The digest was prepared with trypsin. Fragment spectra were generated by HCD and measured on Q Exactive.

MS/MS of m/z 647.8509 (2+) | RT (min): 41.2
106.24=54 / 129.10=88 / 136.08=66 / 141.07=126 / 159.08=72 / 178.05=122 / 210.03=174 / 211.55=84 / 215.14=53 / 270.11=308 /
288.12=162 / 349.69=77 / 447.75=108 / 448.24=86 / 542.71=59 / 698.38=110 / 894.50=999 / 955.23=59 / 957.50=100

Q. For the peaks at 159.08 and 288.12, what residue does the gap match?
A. The separation is 129.04, consistent with glutamate (E) at residue mass 129.04.

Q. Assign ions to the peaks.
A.
y7	894.50
b3-H2O	270.11
b3	288.12
b2-H2O	141.07
y5	698.38
y7^2+	447.75
y3	448.24
y5^2+	349.69
b2	159.08

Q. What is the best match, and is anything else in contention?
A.
#1 GTEIPVHILC(cam)R, probability 0.99

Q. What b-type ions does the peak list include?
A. b2 and b3.